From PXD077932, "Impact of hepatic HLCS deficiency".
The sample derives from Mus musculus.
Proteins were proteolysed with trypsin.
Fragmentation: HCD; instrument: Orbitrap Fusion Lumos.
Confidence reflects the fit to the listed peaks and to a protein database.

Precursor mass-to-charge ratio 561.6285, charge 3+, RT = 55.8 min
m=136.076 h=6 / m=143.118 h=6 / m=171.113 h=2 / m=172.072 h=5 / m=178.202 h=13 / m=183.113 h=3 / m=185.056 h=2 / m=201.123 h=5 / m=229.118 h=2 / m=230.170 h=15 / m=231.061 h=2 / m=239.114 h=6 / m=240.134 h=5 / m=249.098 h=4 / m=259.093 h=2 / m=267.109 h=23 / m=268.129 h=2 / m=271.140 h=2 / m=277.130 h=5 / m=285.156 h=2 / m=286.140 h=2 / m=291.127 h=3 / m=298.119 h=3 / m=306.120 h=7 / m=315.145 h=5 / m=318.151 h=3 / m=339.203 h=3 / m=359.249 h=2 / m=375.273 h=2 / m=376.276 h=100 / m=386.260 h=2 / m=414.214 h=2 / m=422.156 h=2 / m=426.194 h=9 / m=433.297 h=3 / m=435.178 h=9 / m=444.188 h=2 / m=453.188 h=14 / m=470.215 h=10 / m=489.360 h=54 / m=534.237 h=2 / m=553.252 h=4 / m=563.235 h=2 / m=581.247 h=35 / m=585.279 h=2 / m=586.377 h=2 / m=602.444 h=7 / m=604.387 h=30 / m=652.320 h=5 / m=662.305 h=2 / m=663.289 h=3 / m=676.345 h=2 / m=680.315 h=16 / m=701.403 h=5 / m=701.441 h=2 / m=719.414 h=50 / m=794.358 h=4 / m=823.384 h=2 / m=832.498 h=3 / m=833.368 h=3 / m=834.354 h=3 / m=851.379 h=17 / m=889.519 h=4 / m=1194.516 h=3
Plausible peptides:
  HEWQVNGLDDIK[TMT6plex], probability 0.99
Molecular formula: C72[13C]4H116N19[15N]O23 | Monoisotopic mass: 1681.8627 Da | Bonds covered: 10 of 11 | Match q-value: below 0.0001 | Protein match: Cofilin-2 (Cfl2, P45591) | Organism: Mus musculus | Measured neutral mass: 1681.864 Da
Fragment annotation: y1 376.276, y2 489.360, y4 719.414, b4 581.247, y3 604.387, b2 267.109, b7 851.379, b5 680.315, whole tag 230.170, b3 453.188, b3-H2O 435.178, b7^2+ 426.194, a2 239.114, GL-CO internal 143.118, NG internal 172.072, LD-CO internal 201.123, y4-H2O 701.403, WQ internal 315.145, a5 652.320, b2-H2O 249.098, y6 889.519, a4 553.252, b6 794.358, b10 1194.516, y5 832.498, b4^2+ 291.127, b7-H2O 833.368, b7-NH3 834.354, b5-NH3 663.289, EWQ internal 444.188, a7 823.384, y1-NH3 359.249, VNG internal 271.140, GLD internal 286.140, GL internal 171.113, y3-H2O 586.377, DD internal 231.061, LD internal 229.118, WQV internal 414.214, b4-H2O 563.235, b5-H2O 662.305, NGL internal 285.156